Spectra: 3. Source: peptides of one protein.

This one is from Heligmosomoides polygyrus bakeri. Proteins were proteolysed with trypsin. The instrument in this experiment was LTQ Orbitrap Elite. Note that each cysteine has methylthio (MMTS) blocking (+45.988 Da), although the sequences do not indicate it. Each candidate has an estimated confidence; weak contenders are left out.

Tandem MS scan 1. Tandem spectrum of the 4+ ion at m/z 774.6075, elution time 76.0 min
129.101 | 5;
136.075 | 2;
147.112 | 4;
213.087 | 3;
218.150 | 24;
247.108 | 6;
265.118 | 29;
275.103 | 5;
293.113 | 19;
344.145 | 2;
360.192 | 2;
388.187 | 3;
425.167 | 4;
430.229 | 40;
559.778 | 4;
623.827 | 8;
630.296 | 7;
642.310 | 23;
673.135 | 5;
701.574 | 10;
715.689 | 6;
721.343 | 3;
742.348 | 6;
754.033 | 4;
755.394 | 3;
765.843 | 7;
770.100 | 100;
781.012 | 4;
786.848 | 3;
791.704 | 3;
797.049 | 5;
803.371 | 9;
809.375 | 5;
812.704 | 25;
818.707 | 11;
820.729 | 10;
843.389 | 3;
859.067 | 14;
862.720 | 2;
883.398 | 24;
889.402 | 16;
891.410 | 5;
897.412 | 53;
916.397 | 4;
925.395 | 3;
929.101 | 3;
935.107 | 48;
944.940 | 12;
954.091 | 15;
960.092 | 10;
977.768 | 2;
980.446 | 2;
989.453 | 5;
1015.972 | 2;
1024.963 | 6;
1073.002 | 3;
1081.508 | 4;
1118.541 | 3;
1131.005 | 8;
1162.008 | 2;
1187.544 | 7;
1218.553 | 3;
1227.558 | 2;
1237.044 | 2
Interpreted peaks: 147.112 = y1; 218.150 = y2; 430.229 = y4; 642.310 = y6; 755.394 = y7; 1118.541 = y10; 559.778 = y10(2+); 623.827 = y11(2+); 944.940 = y16(2+); 630.296 = y16(3+); 715.689 = y18(3+); 754.033 = y19(3+); 797.049 = y20(3+); 820.729 = y21(3+); 859.067 = y22(3+); 897.412 = y23(3+); 935.107 = y24(3+); 742.348 = y25(4+); 293.113 = b2; 925.395 = b15(2+); 781.012 = b19(3+); 1227.558 = b20(2+); 818.707 = b20(3+); 889.402 = b22(3+); 960.092 = b24(3+); 129.101 = y1-H2O; 275.103 = b2-H2O; 388.187 = b3-H2O; 1162.008 = b19-H2O(2+); 1218.553 = b20-H2O(2+); 265.118 = a2; 770.100 = precursor-H2O(4+); 213.087 = PD internal; 344.145 = IDD internal; 425.167 = PDPD internal; 136.075 = imm Y
Sequence: EYIDDAEDKKPEDWDKPEHIPDPDAK - very high

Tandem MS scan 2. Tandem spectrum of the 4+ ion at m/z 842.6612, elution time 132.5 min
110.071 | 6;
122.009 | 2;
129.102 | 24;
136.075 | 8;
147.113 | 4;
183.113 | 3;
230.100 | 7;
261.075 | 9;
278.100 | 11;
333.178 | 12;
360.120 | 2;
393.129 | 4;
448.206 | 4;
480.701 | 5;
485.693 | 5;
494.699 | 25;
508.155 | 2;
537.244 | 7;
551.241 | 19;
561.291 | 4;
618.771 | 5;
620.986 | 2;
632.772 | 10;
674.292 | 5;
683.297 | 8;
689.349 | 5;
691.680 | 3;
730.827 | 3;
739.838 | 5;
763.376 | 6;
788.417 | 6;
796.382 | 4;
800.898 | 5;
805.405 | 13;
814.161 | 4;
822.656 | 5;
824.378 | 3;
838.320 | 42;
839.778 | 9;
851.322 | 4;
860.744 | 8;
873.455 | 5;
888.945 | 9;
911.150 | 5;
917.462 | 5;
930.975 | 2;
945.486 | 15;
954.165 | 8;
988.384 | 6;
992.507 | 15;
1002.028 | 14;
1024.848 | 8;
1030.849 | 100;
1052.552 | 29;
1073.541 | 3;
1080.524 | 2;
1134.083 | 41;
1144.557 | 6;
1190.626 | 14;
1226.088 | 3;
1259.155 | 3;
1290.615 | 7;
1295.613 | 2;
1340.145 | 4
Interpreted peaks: 147.113 = y1; 333.178 = y3; 448.206 = y4; 561.291 = y5; 689.349 = y6; 788.417 = y7; 917.462 = y8; 1080.524 = y9; 1295.613 = y11; 888.945 = y15(2+); 945.486 = y16(2+); 1002.028 = y17(2+); 1052.552 = y18(2+); 1134.083 = y19(2+); 1190.626 = y20(2+); 1259.155 = y21(2+); 839.778 = y21(3+); 873.455 = y22(3+); 911.150 = y23(3+); 954.165 = y24(3+); 992.507 = y25(3+); 1030.849 = y26(3+); 1073.541 = y27(3+); 278.100 = b2; 393.129 = b3; 508.155 = b4; 851.322 = b7; 988.384 = b8; 494.699 = b8(2+); 551.241 = b9(2+); 632.772 = b10(2+); 683.297 = b11(2+); 739.838 = b12(2+); 796.382 = b13(2+); 930.975 = b15(2+); 620.986 = b15(3+); 691.680 = b17(3+); 1144.557 = b19(2+); 763.376 = b19(3+); 1226.088 = b20(2+); 1290.615 = b21(2+); 860.744 = b21(3+); 1340.145 = b22(2+); 129.102 = y1-H2O; 261.075 = b2-NH3; 485.693 = b8-H2O(2+); 674.292 = b11-H2O(2+); 730.827 = b12-H2O(2+); 122.009 = a1; 110.071 = imm H; 136.075 = imm Y
Sequence: CKDDELTHLYTLILRPDNTYEVQIDGEK - very high

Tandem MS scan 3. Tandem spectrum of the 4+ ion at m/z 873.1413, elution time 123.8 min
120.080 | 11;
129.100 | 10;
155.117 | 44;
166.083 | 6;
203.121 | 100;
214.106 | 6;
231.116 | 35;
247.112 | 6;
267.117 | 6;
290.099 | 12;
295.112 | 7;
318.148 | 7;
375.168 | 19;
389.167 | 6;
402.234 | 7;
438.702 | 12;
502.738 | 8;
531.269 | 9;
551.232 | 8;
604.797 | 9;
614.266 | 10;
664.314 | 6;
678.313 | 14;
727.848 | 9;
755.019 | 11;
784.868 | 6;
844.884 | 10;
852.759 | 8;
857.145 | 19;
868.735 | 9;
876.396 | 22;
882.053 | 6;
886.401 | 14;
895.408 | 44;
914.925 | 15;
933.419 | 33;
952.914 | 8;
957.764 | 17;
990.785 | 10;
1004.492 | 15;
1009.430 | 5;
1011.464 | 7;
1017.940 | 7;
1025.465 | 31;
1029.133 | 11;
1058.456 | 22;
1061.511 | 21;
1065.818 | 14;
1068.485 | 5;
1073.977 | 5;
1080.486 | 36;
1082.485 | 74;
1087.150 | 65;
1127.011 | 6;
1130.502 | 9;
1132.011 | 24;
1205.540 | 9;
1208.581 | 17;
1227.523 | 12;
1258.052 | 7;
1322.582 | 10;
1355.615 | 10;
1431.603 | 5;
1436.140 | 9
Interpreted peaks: 1004.492 = y9; 1061.511 = y10; 1208.581 = y11; 604.797 = y11(2+); 1355.615 = y12; 678.313 = y12(2+); 727.848 = y13(2+); 784.868 = y14(2+); 914.925 = y16(2+); 1127.011 = y20(2+); 1258.052 = y22(2+); 1322.582 = y23(2+); 882.053 = y23(3+); 1436.140 = y25(2+); 957.764 = y25(3+); 990.785 = y26(3+); 1029.133 = y27(3+); 1087.150 = y29(3+); 231.116 = b2; 318.148 = b3; 952.914 = b17-NH3(2+); 1009.430 = b18-H2O(2+); 203.121 = a2; 857.145 = precursor-CH4SO(4+); 247.112 = VM[Oxidation] internal; 267.117 = M[Oxidation]F-CO internal; 290.099 = SSD internal; 295.112 = M[Oxidation]F internal; 375.168 = PYN internal; 389.167 = SSDV internal; 120.080 = imm F
Sequence: VMSSDVNLEDFHGETPYNVM[Oxidation]FGPDICGPTKK - very high

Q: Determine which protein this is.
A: Calreticulin (crt, Q0VJ74).

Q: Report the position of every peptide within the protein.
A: VMSSDVNLEDFHGETPYNVMFGPDICGPTKK (109-139), CKDDELTHLYTLILRPDNTYEVQIDGEK (159-186), EYIDDAEDKKPEDWDKPEHIPDPDAK (219-244).

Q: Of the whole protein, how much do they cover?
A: 21%, that is 85 of 403 residues.